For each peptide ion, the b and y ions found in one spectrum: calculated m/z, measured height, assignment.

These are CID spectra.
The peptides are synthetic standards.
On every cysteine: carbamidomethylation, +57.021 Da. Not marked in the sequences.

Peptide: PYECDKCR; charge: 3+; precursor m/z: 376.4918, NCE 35
515.71; 100 y7(2+)
434.18; 25 y6(2+)
369.65; 8 y5(2+)
335.15; 7 y2
232.13; 4 y3(2+)
261.12; 4 b2
463.24; 3 y3
175.12; 2 y1
390.17; 2 b3
578.27; 2 y4
665.22; 2 b5
738.30; 2 y5
477.18; 1 b7(2+)

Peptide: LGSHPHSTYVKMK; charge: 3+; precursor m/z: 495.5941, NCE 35
686.35; 100 y12(2+)
545.79; 76 y9(2+)
668.38; 29 y5
669.83; 27 b12(2+)
657.83; 25 y11(2+)
395.20; 24 b4
428.73; 24 y7(2+)
629.32; 18 b6
315.16; 13 b6(2+)
358.68; 13 b7(2+)
409.20; 11 b8(2+)
614.32; 9 y10(2+)
769.43; 9 y6
856.46; 9 y7
505.32; 7 y4
604.31; 7 b11(2+)
171.11; 5 b2
278.15; 5 y2
203.63; 4 y3(2+)
258.14; 4 b3
334.69; 4 y5(2+)
385.22; 4 y6(2+)
406.25; 4 y3
1079.53; 4 b10
1090.57; 4 y9
147.11; 2 y1
540.27; 2 b10(2+)
716.35; 2 b7

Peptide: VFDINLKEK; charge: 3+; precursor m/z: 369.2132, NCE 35
430.25; 100 y7(2+)
503.78; 89 y8(2+)
247.14; 11 b2
631.38; 2 y5
362.17; 1 b3

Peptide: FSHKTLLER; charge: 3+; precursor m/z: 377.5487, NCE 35
448.77; 100 y7(2+)
492.29; 76 y8(2+)
417.25; 62 y3
372.17; 59 b3
357.70; 36 b6(2+)
500.26; 35 b4
304.16; 24 y2
530.33; 24 y4
235.11; 23 b2
631.38; 17 y5
265.67; 15 y4(2+)
414.24; 15 b7(2+)
175.12; 12 y1
250.63; 12 b4(2+)
301.16; 9 b5(2+)
759.47; 8 y6
209.13; 5 y3(2+)
316.19; 5 y5(2+)
478.76; 5 b8(2+)
601.31; 3 b5